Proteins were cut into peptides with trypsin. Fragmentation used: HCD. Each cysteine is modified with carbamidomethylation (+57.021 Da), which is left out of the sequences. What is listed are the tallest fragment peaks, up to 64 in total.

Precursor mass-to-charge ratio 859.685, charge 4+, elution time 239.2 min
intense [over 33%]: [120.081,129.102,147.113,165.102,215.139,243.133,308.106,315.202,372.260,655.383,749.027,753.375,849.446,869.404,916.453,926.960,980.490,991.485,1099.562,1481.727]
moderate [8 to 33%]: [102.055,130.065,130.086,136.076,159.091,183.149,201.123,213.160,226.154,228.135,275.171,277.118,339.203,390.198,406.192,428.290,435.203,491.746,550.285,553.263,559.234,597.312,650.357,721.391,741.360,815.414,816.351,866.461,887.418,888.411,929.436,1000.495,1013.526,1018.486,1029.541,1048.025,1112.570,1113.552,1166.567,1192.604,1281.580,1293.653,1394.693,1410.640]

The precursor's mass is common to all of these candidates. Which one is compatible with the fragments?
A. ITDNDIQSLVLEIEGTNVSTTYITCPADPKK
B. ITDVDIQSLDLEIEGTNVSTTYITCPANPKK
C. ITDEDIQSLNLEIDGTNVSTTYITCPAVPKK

A, which is ITDNDIQSLVLEIEGTNVSTTYITCPADPKK. Matched b and y ions: 19 for A, 3 for B and 3 for C.

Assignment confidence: 0.99
Assignments: 102.055 [immonium E], 129.102 [y1-H2O], 130.086 [y1-NH3], 136.076 [immonium Y], 147.113 [y1], 215.139 [b2], 372.260 [y3], 559.234 [b5], 655.383 [y6], 741.360 [y13^2], 815.414 [y7], 869.404 [b8-H2O], 887.418 [b8], 916.453 [y8], 926.960 [y17^2], 991.485 [y18^2], 1000.495 [b9], 1029.541 [y9], 1048.025 [y19^2], 1099.562 [b10], 1192.604 [y10], 1293.653 [y11], 1394.693 [y12], 1481.727 [y13]